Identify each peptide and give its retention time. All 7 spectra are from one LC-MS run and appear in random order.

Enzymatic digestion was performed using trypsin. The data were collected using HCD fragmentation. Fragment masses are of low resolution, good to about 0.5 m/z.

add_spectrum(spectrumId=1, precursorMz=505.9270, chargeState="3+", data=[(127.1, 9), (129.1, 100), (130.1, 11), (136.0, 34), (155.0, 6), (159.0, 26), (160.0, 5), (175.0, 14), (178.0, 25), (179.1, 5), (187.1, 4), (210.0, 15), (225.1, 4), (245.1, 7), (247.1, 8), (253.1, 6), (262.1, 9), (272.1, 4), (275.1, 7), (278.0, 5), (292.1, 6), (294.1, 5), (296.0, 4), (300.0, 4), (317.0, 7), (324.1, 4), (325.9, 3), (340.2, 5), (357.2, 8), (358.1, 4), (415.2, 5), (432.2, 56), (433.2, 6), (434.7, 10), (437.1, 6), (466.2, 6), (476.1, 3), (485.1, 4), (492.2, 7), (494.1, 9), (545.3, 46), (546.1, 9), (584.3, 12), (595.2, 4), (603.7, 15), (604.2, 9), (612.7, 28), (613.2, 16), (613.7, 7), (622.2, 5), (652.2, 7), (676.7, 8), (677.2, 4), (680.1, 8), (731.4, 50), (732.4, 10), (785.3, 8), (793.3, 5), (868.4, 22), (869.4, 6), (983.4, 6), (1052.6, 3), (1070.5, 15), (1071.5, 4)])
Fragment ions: 175.0 [y1]; 262.1 [y2]; 432.2 [y4]; 545.3 [y5]; 731.4 [y6]; 868.4 [y7]; 434.7 [y7^2+]; 983.4 [y8]; 492.2 [y8^2+]; 1070.5 [y9]; 584.3 [y10^2+]; 612.7 [y11^2+]; 676.7 [y12^2+]; 292.1 [b2]; 785.3 [b7]; 245.1 [y2-17]; 415.2 [y4-17]; 603.7 [y11-18^2+]; 275.1 [b2-17]; 357.2 [y6-18^2+ or y3-18]; 136.0 [Y immonium]; 159.0 [W immonium]; 433.2 [y4 iso1]; 732.4 [y6 iso1]; 869.4 [y7 iso1]; 1071.5 [y9 iso1]
Best hit: YKGPSDHWIGLSR
Probability: 0.99
Close rivals: none found
Recorded at 40.5 min

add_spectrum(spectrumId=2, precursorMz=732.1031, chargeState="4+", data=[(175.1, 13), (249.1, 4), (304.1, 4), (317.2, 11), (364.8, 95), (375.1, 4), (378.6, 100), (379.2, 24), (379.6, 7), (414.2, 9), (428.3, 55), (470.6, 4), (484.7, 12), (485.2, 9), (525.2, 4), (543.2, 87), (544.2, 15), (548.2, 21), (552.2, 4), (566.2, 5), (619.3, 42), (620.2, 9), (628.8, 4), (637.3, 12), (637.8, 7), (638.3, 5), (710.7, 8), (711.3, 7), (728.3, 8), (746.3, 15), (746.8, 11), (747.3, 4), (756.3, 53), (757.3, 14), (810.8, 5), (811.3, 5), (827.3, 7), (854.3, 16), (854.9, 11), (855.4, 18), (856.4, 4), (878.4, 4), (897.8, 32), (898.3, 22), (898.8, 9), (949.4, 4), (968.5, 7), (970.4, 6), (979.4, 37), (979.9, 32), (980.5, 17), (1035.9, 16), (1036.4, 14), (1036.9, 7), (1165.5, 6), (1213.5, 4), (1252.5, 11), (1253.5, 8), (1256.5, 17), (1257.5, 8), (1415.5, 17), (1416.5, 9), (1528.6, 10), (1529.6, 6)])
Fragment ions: 175.1 [y1]; 317.2 [y3]; 543.2 [y5]; 637.3 [y11^2+]; 710.7 [y12^2+]; 746.3 [y13^2+]; 810.8 [y14^2+]; 854.3 [y15^2+]; 897.8 [y16^2+]; 979.4 [y17^2+]; 1035.9 [y18^2+]; 304.1 [b2]; 548.2 [b4]; 619.3 [b5]; 756.3 [b6]; 378.6 [b6^2+]; 855.4 [b7]; 428.3 [b7^2+]; 968.5 [b8]; 484.7 [b8^2+]; 566.2 [b9^2+]; 525.2 [y5-18]; 1256.5 [y11-17]; 970.4 [y17-18^2+]; 728.3 [a6]; 544.2 [y5 iso1]; 620.2 [b5 iso1]; 757.3 [b6 iso1]; 856.4 [b7 iso1]; 1257.5 [y11-17 iso1]
Best hit: FREDAHVLYSSEAFPTNFRDPEAAR
Probability: 0.99
Close rivals: none found
Recorded at 56.2 min

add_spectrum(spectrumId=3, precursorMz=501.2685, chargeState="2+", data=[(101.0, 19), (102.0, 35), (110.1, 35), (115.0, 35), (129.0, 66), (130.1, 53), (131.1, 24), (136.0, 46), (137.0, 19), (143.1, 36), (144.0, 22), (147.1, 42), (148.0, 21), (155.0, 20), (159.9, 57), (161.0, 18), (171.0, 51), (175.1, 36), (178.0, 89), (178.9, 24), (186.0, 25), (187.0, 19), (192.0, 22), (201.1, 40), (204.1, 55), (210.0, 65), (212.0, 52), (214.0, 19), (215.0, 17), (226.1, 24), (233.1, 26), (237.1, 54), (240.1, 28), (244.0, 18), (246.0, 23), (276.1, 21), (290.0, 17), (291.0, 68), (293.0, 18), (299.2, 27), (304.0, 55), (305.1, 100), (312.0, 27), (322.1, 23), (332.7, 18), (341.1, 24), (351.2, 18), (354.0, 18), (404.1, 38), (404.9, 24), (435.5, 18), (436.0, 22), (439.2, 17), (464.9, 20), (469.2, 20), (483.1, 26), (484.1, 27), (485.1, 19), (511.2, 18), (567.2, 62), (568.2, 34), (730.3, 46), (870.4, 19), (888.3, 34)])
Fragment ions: 147.1 [y1]; 204.1 [y2]; 305.1 [y3]; 404.1 [y4]; 567.2 [y5]; 730.3 [y6]; 888.3 [y8]; 171.0 [b2]; 129.0 [y1-18]; 186.0 [y2-18]; 870.4 [y8-18]; 143.1 [a2]; 244.0 [a3]; 136.0 [Y immonium]
Best hit: LGTYYVTGK
Probability: 0.99
Close rivals: none found
Recorded at 34.0 min

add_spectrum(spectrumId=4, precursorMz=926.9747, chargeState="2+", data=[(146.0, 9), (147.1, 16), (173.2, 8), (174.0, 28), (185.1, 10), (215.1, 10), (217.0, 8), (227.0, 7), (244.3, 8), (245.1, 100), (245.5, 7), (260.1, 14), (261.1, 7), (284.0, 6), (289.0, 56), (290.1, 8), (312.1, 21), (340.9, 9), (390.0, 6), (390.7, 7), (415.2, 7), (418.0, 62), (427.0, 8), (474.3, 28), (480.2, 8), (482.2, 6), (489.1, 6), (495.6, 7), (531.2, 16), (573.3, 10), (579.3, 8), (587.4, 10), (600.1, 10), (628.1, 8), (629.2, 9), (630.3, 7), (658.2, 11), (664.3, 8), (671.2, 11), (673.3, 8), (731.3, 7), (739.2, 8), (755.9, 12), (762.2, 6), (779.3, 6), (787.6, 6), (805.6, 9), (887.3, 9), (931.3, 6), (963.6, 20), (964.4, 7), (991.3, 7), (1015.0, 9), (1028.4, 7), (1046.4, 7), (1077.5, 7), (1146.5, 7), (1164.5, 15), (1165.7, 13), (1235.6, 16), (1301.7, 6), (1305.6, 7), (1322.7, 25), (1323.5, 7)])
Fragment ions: 147.1 [y1]; 260.1 [y2]; 474.3 [y4]; 587.4 [y5]; 805.6 [y7]; 963.6 [y9]; 482.2 [y9^2+]; 1077.5 [y10]; 1164.5 [y11]; 1235.6 [y12]; 1322.7 [y13]; 174.0 [b1]; 289.0 [b2]; 418.0 [b3]; 531.2 [b4]; 787.6 [y7-18]; 1305.6 [y13-17]; 600.1 [b5-18]; 671.2 [b6-18]; 146.0 [a1]; 390.0 [a3]; 964.4 [y9 iso1]; 1165.7 [y11 iso1]; 1323.5 [y13 iso1]
Best hit: [+42.0106]-MDELSASNGTFALTLLK
Probability: 0.99
Close rivals: none found
Recorded at 90.1 min

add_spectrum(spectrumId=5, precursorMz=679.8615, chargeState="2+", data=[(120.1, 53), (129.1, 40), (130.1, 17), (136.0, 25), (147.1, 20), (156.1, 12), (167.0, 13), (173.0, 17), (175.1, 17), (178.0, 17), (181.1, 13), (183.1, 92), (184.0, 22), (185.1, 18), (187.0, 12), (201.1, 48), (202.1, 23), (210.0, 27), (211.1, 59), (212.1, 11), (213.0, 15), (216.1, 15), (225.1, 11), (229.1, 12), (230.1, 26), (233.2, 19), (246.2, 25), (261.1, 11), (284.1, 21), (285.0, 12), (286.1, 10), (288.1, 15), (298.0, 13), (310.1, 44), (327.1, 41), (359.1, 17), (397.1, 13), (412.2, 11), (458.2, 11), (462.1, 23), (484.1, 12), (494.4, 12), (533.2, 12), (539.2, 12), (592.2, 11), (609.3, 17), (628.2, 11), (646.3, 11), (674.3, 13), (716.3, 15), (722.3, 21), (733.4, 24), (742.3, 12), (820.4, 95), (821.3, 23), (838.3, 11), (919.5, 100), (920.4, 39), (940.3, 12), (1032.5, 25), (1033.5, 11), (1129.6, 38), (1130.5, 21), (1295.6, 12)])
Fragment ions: 147.1 [y1]; 246.2 [y2]; 462.1 [y4]; 533.2 [y5]; 646.3 [y6]; 733.4 [y7]; 820.4 [y8]; 919.5 [y9]; 1032.5 [y10]; 1129.6 [y11]; 230.1 [b2]; 327.1 [b3]; 539.2 [b5]; 129.1 [y1-18]; 213.0 [b2-17]; 310.1 [b3-17]; 609.3 [b6-17]; 412.2 [a4]; 821.3 [y8 iso1]; 920.4 [y9 iso1]; 1033.5 [y10 iso1]; 1130.5 [y11 iso1]
Best hit: NDPIVSSLATDVK
Probability: 0.99
Close rivals: none found
Recorded at 52.8 min

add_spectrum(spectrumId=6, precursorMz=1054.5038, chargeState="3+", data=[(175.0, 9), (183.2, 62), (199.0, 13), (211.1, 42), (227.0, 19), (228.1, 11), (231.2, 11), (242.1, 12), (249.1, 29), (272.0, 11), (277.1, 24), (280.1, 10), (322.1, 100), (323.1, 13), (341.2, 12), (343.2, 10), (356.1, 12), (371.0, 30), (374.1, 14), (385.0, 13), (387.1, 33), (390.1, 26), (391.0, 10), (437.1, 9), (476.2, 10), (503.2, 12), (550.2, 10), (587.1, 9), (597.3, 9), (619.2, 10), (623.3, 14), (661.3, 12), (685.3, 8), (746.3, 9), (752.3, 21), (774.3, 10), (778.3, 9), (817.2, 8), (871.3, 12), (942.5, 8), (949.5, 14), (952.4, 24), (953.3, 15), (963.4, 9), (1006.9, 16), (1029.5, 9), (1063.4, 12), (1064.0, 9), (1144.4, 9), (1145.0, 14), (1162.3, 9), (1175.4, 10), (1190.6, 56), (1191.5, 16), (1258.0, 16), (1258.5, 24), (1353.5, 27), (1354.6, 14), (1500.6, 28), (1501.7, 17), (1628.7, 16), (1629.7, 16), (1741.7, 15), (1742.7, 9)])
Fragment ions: 175.0 [y1]; 322.1 [y2]; 437.1 [y3]; 623.3 [y5]; 752.3 [y6]; 952.4 [y8]; 1190.6 [y10]; 1353.5 [y11]; 1500.6 [y12]; 1628.7 [y13]; 1741.7 [y14]; 871.3 [y14^2+]; 949.5 [y16^2+]; 1006.9 [y17^2+]; 1063.4 [y18^2+]; 1145.0 [y19^2+]; 1258.5 [y21^2+]; 277.1 [b2]; 374.1 [b3]; 356.1 [b3-18]; 249.1 [a2]; 953.3 [y8 iso1]; 1191.5 [y10 iso1]; 1354.6 [y11 iso1]; 1501.7 [y12 iso1]; 1629.7 [y13 iso1]; 1742.7 [y14 iso1]
Best hit: EFPIC[+57.0215]PEYLDGVIQFYHTTVESVDFR
Probability: 0.99
Close rivals: none found
Recorded at 101.3 min

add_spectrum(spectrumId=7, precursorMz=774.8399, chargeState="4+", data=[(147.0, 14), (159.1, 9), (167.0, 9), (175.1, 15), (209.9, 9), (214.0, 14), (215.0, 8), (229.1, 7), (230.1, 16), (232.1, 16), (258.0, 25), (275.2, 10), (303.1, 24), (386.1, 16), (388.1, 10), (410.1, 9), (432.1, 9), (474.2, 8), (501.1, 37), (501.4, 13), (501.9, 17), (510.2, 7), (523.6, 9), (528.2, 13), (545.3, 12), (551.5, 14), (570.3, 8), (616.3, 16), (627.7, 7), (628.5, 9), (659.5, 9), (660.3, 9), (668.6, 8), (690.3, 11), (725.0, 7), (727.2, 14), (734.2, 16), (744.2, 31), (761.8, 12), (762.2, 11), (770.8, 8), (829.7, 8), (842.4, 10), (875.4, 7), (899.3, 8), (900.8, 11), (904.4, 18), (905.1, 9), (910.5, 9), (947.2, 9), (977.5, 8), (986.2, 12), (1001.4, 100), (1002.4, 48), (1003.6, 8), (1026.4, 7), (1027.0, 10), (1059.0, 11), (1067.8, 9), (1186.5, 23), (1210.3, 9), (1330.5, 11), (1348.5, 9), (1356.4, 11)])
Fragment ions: 175.1 [y1]; 303.1 [y3]; 432.1 [y4]; 545.3 [y5]; 616.3 [y6]; 744.2 [y7]; 904.4 [y8]; 1001.4 [y9]; 501.1 [y9^2+]; 1186.5 [y12]; 388.1 [b5]; 734.2 [b8]; 986.2 [b10]; 1356.4 [b13]; 727.2 [b14^2+]; 770.8 [b15^2+]; 899.3 [b17^2+]; 528.2 [y5-17]; 761.8 [b15-18^2+]; 147.0 [a2]; 214.0 [b3-18 or y2-18]; 232.1 [y2 or b3]; 1002.4 [y9 iso1]
Best hit: SSGVGEC[+57.0215]GDHPC[+57.0215]LPSPC[+57.0215]LGGAPC[+57.0215]QALEAGR
Probability: 0.98
Close rivals: none found
Recorded at 57.2 min